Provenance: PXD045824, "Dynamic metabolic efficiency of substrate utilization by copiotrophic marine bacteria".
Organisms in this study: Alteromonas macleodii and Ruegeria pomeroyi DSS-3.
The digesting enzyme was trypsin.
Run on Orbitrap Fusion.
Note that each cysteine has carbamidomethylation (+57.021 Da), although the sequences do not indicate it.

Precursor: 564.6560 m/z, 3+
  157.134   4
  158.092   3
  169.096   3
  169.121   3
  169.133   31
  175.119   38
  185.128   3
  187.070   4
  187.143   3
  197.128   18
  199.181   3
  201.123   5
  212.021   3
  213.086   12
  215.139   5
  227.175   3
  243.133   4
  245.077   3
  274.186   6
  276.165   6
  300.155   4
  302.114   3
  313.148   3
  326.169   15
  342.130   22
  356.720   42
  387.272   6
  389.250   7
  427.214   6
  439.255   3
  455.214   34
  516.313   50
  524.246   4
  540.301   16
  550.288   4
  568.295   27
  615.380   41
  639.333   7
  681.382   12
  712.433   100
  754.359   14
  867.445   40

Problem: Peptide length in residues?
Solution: It has 15 residues.

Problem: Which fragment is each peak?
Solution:
y(1) +R 175.119
y(2) +V 274.186
y(3) +L 387.272
y(4) +E 516.313
y(5) +V 615.380
y(6) +P 712.433
y(6) 2+ 356.720
b(3) +IPD 326.169
b(4) +E 455.214
b(5) +I 568.295
b(6) +L 681.382
b(8) +AD 867.445
y(1)-NH3 158.092
b(5)-H2O 550.288
a(5) 540.301
LA-CO internal 157.134
PV-CO internal 169.133
LA internal 185.128
AD internal 187.070
PV internal 197.128
IL-CO internal 199.181
PD internal 213.086
EI-CO internal 215.139
IL internal 227.175
EI internal 243.133
DE internal 245.077
LAD internal 300.155
PDE internal 342.130
IPVE internal 439.255
PDEILA internal 639.333

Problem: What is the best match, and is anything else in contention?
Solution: IPDEILADIPVELVR [0.99]